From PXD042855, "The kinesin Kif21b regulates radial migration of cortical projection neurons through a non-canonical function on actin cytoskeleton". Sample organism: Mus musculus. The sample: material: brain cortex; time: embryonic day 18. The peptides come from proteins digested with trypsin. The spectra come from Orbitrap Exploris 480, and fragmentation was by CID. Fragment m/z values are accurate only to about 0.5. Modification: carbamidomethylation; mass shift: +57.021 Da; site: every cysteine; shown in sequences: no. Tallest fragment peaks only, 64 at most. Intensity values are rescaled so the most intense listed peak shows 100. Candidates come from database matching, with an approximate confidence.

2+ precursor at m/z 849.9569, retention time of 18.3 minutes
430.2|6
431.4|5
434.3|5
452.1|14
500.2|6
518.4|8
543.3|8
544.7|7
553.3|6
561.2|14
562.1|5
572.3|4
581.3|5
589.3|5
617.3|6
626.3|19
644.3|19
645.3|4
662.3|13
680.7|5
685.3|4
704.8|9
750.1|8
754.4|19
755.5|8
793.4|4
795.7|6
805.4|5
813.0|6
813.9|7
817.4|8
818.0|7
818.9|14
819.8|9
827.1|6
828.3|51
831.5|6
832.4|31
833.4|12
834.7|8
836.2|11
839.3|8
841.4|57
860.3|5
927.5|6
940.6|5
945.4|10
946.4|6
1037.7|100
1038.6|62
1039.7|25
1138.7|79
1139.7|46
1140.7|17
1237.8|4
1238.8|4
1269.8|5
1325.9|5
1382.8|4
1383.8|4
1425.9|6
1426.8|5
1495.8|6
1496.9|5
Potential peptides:
1) ICTSVTPGEPQVLLGK - 0.99
Modifications: only the fixed ones; Theoretical neutral mass: 1697.9022 Da; Precursor error: -1.7 ppm; Intensity explained: 58%; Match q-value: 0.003; Protein match: Kinesin-like protein KIF21B (Kif21b, Q9QXL1); Residues: 29-44; Neutral mass: 1697.899 Da; Residues the ladder does not order: T3-S4, G8-E9, P10-V12, G15-K16
What each peak is: 430.2 (y4), 434.3 (a4), 543.3 (b5-18), 561.2 (b5), 562.1 (b5 13C), 644.3 (b6-18), 662.3 (b6), 754.4 (y7), 755.5 (y7 13C), 793.4 (y15(2+)), 841.4 (p-18(2+)), 927.5 (b9-18), 940.6 (y9), 945.4 (b9), 946.4 (b9 13C), 1037.7 (y10), 1038.6 (y10 13C), 1138.7 (y11), 1139.7 (y11 13C), 1237.8 (y12), 1382.8 (b13), 1383.8 (b13 13C), 1425.9 (y14), 1426.8 (y14 13C), 1495.8 (b14), 1496.9 (b14 13C)